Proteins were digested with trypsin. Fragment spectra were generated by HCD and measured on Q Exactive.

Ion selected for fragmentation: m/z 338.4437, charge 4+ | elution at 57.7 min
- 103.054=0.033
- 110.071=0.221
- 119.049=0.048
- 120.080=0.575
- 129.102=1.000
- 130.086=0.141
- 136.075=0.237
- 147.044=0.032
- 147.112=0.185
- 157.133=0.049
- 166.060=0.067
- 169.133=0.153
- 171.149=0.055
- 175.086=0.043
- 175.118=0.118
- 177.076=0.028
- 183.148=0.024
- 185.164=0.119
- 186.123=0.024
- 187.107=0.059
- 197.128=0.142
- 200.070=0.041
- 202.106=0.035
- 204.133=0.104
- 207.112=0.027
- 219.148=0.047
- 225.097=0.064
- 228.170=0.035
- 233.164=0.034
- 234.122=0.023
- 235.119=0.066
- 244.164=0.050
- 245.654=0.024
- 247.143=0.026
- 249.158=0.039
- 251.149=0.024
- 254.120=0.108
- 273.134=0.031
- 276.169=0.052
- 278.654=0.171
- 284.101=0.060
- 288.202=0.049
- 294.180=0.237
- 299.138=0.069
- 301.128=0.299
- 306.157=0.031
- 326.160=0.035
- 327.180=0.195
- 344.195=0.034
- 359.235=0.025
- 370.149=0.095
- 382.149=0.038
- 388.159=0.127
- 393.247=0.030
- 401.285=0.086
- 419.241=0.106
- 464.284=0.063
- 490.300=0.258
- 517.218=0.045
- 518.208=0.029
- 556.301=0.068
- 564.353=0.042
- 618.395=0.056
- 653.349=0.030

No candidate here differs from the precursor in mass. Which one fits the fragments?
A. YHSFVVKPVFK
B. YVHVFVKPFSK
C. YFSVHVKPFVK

Selected: A, YHSFVVKPVFK. Matched b and y ions: 10 for A, 1 for B and 7 for C.

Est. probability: 0.99
Peak labels: 110.07 [imm. H] | 120.08 [imm. F] | 129.10 [y1-H2O] | 130.09 [y1-NH3] | 136.08 [imm. Y] | 147.11 [y1] | 197.13 [y3(2+)] | 219.15 [internal FV-CO] | 225.10 [internal HS] | 228.17 [internal VK] | 245.65 [y4(2+)] | 247.14 [internal FV] | 273.13 [a2] | 276.17 [y2-H2O] | 294.18 [y2] | 301.13 [b2] | 344.20 [internal PVF] | 359.24 [y6(2+)] | 370.15 [b3-H2O] | 388.16 [b3] | 393.25 [y3] | 490.30 [y4] | 517.22 [b4-H2O] | 618.40 [y5]